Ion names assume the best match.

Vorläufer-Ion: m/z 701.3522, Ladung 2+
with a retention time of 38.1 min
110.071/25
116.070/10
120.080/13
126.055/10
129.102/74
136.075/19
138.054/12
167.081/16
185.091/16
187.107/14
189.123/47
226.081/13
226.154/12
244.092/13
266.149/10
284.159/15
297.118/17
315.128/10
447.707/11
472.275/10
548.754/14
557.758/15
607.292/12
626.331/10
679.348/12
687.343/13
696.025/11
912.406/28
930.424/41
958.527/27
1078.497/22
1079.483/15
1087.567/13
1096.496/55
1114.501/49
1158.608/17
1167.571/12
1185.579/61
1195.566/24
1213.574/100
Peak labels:
ion	m/z
y2	189.123
y5	472.275
y10	958.527
y11	1087.567
y12	1158.608
b2	244.092
b3	315.128
b9	930.424
b11	1114.501
b11^2	557.758
b12	1213.574
b12^2	607.292
b2-H2O	226.081
b3-H2O	297.118
b9-H2O	912.406
b11-H2O	1096.496
b11-H2O^2	548.754
b12-H2O	1195.566
a12	1185.579
int(PS-H2O)	167.081
int(PS)	185.091
int(SV)	187.107
int(PSV-H2O)	266.149
int(PSV)	284.159
Peptide candidates:
1. ENAEGARTTPSVVA, probable
Molecular formula: C57H96N18O23
Mass error: +0.2 ppm
Matched intensity: 70%
Cleavages seen: 6 of 13
Protein: Stress-70 protein, mitochondrial (HSPA9, P38646)
Order not shown by the fragments: E1-N2, G5-T9, P10-S11, V13-A14

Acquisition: Sample: Homo sapiens. HLA ligandomics of clear cell renal cell carcinoma tumors, paired non-tumor kidney tissue and benign tissues was used to find tumor-exclusive HLA-presented peptides. These were intersected with ccRCC-enriched pathway genes from transcriptomics to propose immunotherapy targets. Sample conditions: material: tumor tissue; clinical group: clear cell renal cell carcinoma; extract: HLA class II peptides (Tü39 and L243 immunoprecipitation). Data were acquired on peptides that had not been treated with a protease. Mass spectrometer LTQ Orbitrap, fragmentation HCD.